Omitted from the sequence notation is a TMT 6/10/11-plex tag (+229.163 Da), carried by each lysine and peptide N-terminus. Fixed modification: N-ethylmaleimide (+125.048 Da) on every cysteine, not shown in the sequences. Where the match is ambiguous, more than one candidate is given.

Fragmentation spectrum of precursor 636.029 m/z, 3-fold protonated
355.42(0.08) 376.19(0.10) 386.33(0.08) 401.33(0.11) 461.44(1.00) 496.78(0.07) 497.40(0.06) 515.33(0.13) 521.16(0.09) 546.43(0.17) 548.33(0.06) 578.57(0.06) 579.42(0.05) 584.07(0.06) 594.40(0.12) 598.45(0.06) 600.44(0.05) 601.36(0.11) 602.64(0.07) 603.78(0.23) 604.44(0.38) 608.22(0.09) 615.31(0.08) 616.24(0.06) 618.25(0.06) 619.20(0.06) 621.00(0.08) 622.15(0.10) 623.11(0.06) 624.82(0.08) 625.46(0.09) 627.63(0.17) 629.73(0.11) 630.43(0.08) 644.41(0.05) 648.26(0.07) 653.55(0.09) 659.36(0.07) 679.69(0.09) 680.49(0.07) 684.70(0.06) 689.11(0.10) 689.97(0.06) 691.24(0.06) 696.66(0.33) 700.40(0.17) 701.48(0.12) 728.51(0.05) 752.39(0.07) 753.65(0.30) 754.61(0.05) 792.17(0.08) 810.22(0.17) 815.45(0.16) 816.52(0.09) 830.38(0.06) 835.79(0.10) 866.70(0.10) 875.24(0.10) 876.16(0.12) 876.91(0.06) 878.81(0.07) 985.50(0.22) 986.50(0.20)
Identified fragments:
* 401.33 = y(3) +LLR
* 601.36 = y(5) +AE
* 700.40 = y(6) +V
* 815.45 = y(7) +D
* 985.50 = y(9) +AV
* 696.66 = y(13)++
* 386.33 = b(1) +R
* 515.33 = b(2) +E
* 461.44 = b(6)++
* 496.78 = b(7)++ +A
* 546.43 = b(8)++ +V
* 603.78 = b(9)++ +D
* 653.55 = b(10)++ +V
* 689.11 = b(11)++ +A
* 753.65 = b(12)++ +E
* 810.22 = b(13)++ +L
* 866.70 = b(14)++ +L
* 594.40 = b(3)-H2O
* 816.52 = y(7) isotope
Matches: {"REPPPDAVDVAELLR": "confident, 99%"}
Modifications: only the fixed ones
Molecular formula: C81[13C]4H141N22[15N]O26
Theoretical neutral mass: 1905.0523 Da
Bonds covered: 11 of 14
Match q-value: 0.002
Organism: Mus musculus
Measured neutral mass: 1905.065 Da
Termini: one end was not made by the enzyme
Residues whose order the peaks leave open: P3-D6

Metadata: Material from Mus musculus was analysed. Digested with trypsin. Instrument: LTQ Orbitrap Velos (fragmentation by CID). Fragments were measured at unit resolution, so match them within 0.5 m/z.